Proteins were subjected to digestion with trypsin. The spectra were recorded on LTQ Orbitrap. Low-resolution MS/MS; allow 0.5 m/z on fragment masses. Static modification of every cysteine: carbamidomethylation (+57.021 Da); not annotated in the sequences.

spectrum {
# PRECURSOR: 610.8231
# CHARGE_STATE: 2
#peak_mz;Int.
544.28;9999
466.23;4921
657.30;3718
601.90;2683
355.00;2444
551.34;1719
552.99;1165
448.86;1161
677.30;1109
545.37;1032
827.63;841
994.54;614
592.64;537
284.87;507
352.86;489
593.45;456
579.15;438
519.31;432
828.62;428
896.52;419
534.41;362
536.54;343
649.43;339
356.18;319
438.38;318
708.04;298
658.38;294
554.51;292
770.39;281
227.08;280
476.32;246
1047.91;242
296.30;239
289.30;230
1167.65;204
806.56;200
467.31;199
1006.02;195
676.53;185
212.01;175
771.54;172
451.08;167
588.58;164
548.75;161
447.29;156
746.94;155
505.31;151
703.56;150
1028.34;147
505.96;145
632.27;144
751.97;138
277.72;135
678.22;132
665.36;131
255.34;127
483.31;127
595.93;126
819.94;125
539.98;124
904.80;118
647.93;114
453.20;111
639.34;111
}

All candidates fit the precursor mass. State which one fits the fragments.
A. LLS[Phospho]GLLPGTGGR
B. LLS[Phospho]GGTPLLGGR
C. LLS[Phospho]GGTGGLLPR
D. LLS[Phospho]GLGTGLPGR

Answer: A

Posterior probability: 0.99
Annotated peaks:
289.30  y3
544.28  y6
657.30  y7
770.39  y8
827.63  y9
994.54  y10
554.51  y11^2
227.08  b2
677.30  b6
896.52  y10-H3PO4
448.86  y10-H3PO4^2
296.30  b3-H3PO4
466.23  b5-H3PO4
676.53  b7-H3PO4
649.43  a6
601.90  prec-H2O^2
467.31  b5-H3PO4 isotope
545.37  y6 isotope
658.38  y7 isotope
678.22  b6 isotope
771.54  y8 isotope
828.62  y9 isotope